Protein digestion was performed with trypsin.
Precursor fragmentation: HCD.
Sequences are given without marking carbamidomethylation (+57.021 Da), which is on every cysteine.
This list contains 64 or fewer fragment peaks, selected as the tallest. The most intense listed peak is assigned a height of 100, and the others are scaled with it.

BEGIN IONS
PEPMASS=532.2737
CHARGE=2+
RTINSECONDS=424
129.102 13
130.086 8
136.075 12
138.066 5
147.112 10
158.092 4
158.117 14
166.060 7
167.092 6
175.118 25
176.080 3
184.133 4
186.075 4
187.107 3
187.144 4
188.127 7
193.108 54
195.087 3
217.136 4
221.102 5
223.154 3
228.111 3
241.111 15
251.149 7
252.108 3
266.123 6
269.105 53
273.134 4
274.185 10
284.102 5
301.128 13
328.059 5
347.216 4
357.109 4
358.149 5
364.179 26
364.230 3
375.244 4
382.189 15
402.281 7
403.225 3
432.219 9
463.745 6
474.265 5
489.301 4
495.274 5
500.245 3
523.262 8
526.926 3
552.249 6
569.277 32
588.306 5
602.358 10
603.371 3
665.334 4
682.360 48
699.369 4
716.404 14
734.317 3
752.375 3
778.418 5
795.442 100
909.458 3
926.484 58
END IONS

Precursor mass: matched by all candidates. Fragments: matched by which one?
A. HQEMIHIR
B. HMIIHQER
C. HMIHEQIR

HMIIHQER, option B. Series b and y, matched ions: 4 for A, 10 for B and 7 for C.

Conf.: 0.99
Ion assignments:
* 158.09 = y1-NH3
* 175.12 = y1
* 223.15 = IH-CO internal
* 241.11 = a2
* 251.15 = IH internal
* 266.12 = HQ internal
* 269.11 = b2
* 364.18 = b3-H2O
* 364.23 = IIH internal
* 382.19 = b3
* 432.22 = y3
* 463.75 = y7^2
* 495.27 = b4
* 552.25 = y4-NH3
* 569.28 = y4
* 665.33 = y5-NH3
* 682.36 = y5
* 778.42 = y6-NH3
* 795.44 = y6
* 909.46 = y7-NH3
* 926.48 = y7